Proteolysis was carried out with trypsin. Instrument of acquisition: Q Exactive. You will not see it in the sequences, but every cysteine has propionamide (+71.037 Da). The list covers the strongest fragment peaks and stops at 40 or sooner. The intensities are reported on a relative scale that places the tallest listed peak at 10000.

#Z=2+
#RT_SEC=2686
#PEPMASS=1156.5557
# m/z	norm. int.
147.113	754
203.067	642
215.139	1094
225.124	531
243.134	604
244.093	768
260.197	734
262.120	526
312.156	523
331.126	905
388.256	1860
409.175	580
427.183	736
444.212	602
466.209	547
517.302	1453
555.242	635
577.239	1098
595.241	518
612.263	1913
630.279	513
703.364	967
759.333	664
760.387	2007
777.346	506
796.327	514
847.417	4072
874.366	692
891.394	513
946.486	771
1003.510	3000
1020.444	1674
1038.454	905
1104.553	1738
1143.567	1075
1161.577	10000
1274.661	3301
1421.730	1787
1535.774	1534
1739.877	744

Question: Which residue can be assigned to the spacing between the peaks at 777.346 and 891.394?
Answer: Spacing 114.048 -> asparagine (N), residue mass 114.043.

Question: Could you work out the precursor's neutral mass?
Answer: Multiplying (m/z − 1.00728) by 2 gives a neutral mass of 2311.097 Da.

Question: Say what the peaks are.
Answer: 147.113 y1 +K, 260.197 y2 +L, 388.256 y4 +GA, 517.302 y5 +E, 703.364 y7 +GE, 760.387 y8 +G, 847.417 y9 +S, 946.486 y10 +V, 1003.510 y11 +G, 1104.553 y12 +T, 1161.577 y13 +G, 1274.661 y14 +I, 1421.730 y15 +F, 1535.774 y16 +N, 1739.877 y18 +GF, 243.134 b2 +EL, 630.279 b6, 777.346 b7 +F, 891.394 b8 +N, 1038.454 b9 +F, 1143.567 y13-18, 225.124 b2-18, 312.156 b3-18, 427.183 b4-18, 555.242 b5-18, 612.263 b6-18, 759.333 b7-18, 874.366 b8-17, 1020.444 b9-18, 215.139 a2, 203.067 internal SD, 244.093 internal DQ, 262.120 internal FN, 331.126 internal SDQ, 444.212 internal LSDQ, 466.209 internal GFNF

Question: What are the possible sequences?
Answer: ELSDQGFNFIGTGVSGGEEGALK - 99%

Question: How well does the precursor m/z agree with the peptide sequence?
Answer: That is an error of 0.0 ppm, since the calculated m/z is 1156.5557.

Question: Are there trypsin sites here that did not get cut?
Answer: There are none.

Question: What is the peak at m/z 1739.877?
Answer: mz=1739.877; ion=y18; description=the last 18 residues (GFNFIGTGVSGGEEGALK), charge 1+

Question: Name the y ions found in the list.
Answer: y1, y2, y4, y5, y7, y8, y9, y10, y11, y12, y13, y14, y15, y16 and y18.